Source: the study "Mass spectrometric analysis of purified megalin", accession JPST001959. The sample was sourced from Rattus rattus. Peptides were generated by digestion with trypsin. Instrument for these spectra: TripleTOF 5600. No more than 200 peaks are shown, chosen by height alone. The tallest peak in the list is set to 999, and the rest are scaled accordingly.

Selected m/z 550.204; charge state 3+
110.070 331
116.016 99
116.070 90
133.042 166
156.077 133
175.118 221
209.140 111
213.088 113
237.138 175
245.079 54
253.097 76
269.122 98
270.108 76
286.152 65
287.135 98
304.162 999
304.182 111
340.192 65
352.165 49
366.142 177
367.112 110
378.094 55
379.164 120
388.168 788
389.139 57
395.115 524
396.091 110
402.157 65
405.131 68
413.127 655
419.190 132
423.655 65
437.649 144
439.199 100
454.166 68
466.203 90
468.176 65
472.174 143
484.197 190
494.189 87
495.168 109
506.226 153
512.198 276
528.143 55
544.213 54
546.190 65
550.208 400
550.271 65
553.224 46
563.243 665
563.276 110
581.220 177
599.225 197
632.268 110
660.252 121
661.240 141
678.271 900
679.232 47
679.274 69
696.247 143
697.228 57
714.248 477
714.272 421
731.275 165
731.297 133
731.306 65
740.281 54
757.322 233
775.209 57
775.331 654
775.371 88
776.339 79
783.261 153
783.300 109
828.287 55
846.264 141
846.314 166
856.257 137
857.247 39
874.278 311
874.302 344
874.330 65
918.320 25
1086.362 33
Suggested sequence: C(cam)DHVSDC(cam)PDGSDER
Match confidence: firm, 99%
Other contenders: none in contention
Molecular formula: C61H93N21O29S2
Monoisotopic mass: 1647.5889 Da
Matched intensity: 68%
Cleavages seen: 11 of 13
Observed mass: 1647.590 Da
Order not fixed by the main ion series: C1-H3
Fragment matches: 304.162 y2; 678.271 y6; 388.168 y7^2; 563.243 y5; 413.127 b3; 775.331 y7; 395.115 b3-H2O; 714.248 b6; 550.208 parent^3; 110.070 imm(H); 874.278 b7; 512.198 b4; 757.322 y7-H2O; 175.118 y1; 599.225 b5; 484.197 a4; 581.220 b5-H2O; 133.042 a1; 506.226 y4; 437.649 b7^2; 696.247 b6-H2O; 661.240 y6-NH3; 856.257 b7-H2O; 419.190 y3; 660.252 y6-H2O; 379.164 y7-H2O^2; 213.088 int. PD; 287.135 y2-NH3; 494.189 b4-H2O; 776.339 y7 M+1; 270.108 int. PDG; 679.274 y6 M+1; 468.176 y8^2; 286.152 y2-H2O; 402.157 y3-NH3; 245.079 int. DE; 352.165 int. DHV; 1086.362 b9; 918.320 y8-NH3